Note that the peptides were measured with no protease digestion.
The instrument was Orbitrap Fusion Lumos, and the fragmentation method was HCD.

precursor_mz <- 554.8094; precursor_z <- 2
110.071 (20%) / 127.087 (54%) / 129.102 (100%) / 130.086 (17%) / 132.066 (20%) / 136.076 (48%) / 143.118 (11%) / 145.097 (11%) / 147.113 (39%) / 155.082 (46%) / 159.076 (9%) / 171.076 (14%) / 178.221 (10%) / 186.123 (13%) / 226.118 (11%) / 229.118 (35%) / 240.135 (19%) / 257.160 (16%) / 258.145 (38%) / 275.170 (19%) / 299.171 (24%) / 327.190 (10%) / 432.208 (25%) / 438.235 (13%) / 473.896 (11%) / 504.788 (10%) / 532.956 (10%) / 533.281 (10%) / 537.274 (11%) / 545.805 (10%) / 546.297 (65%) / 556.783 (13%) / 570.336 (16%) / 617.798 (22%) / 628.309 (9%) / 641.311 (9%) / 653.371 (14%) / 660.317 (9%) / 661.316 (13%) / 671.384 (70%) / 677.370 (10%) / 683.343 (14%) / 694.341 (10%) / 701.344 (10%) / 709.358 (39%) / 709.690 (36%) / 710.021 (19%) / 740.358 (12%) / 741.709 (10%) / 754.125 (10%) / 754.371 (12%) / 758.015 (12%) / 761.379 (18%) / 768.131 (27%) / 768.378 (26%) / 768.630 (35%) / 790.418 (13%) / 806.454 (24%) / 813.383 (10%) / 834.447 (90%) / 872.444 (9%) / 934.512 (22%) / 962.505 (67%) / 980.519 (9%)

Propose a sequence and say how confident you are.
RVLSNTYQK
How sure: 99%
Also possible: n/a

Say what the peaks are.
129.10 [y1-H2O]; 130.09 [y1-NH3]; 136.08 [Imm-Y]; 147.11 [y1]; 257.16 [y2-H2O]; 258.15 [y2-NH3]; 275.17 [y2]; 327.19 [b6-H2O++]; 438.24 [y3]; 545.81 [p-H2O++]; 546.30 [p-NH3++]; 570.34 [b5]; 653.37 [b6-H2O]; 671.38 [b6]; 740.36 [y6]; 806.45 [a7]; 834.45 [b7]; 934.51 [a8]; 962.51 [b8]

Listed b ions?
b5, b6, b7 and b8.

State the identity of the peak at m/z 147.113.
The peak at m/z 147.113 is y1: the last residue (K), charge 1+.